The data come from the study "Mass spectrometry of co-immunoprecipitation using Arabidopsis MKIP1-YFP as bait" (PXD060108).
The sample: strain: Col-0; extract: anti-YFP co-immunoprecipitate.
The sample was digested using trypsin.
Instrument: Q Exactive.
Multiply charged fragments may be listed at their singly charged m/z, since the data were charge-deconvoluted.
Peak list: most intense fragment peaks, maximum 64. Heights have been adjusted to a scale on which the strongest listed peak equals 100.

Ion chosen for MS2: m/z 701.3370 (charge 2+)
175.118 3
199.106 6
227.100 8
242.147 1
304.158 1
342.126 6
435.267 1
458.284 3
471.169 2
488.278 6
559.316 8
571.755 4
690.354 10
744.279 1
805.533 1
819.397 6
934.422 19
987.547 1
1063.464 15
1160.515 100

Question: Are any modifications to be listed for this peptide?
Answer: None to report.

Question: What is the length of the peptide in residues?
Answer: The peptide has 13 residues.

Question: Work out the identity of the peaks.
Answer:
- 175.118: y1+
- 199.106: internal-PE-CO
- 227.100: internal-PE
- 242.147: b3+
- 304.158: y2+
- 342.126: internal-PED
- 471.169: internal-PEDE
- 488.278: y4+
- 559.316: y5+
- 571.755: y10-H2O++
- 690.354: y6+
- 819.397: y7+
- 934.422: y8+
- 1063.464: y9+
- 1160.515: y10+

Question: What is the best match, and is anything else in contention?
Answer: {"AGLPEDEMAALER": 0.99}

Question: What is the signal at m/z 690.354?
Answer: The m/z 690.354 peak is y6+, meaning the last 6 residues (MAALER), charge 1+.

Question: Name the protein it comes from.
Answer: Uncharacterized protein (At5g28740, A0A178ULT4), residues 796 to 808; the same sequence is also encoded elsewhere (other genes: 3).

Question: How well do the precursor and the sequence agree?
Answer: That is an error of -0.8 ppm, since the calculated m/z is 701.3376.